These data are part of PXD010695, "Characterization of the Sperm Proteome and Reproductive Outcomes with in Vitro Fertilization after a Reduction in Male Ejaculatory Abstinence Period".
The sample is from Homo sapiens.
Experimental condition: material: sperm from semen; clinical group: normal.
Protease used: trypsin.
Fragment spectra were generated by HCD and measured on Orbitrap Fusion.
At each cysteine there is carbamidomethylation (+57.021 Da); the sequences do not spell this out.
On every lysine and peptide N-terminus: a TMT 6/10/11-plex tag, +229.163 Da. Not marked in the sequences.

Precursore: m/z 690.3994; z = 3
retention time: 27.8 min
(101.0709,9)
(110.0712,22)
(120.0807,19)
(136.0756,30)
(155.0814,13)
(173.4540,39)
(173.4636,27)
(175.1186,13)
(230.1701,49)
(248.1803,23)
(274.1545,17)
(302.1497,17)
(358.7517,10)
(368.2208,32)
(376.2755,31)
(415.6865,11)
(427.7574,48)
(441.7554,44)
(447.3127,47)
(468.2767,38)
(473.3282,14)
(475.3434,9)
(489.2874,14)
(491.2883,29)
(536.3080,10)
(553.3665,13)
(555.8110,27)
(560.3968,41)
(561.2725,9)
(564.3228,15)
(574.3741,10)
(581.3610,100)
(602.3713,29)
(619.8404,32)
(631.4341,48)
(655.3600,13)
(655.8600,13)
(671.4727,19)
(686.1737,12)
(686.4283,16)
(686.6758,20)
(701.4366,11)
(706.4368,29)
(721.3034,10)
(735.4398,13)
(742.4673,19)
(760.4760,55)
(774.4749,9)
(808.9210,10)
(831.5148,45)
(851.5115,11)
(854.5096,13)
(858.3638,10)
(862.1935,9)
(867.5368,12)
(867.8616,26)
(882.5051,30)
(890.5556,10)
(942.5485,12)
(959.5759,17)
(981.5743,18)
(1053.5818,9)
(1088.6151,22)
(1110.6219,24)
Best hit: THLPGFVEQAEALKA - firm, 99%
Calculated monoisotopic mass: 2068.1723 Da
Bonds covered: 11 of 14
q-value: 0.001
Source protein: Peroxiredoxin-5, mitochondrial (PRDX5, P30044)
Protein's organism: Homo sapiens
Residues the ladder does not order: T1-H2, P4-G5, K14-A15
Ions assigned: 101.0709 = immonium Q, 110.0712 = immonium H, 120.0807 = immonium F, 155.0814 = int. PG, 230.1701 = cleaved tag, 302.1497 = int. PGF, 368.2208 = b5 2+, 441.7554 = b6 2+, 447.3127 = y2, 468.2767 = b2, 491.2883 = b7 2+, 553.3665 = a3, 555.8110 = b8 2+, 560.3968 = y3, 581.3610 = b3, 619.8404 = b9 2+, 631.4341 = y4, 655.3600 = b10 2+, 655.8600 = b10 2+ iso1, 735.4398 = b5, 742.4673 = y5-H2O, 760.4760 = y5, 831.5148 = y6, 854.5096 = a6, 882.5051 = b6, 942.5485 = y7-NH3, 959.5759 = y7, 981.5743 = b7, 1088.6151 = y8, 1110.6219 = b8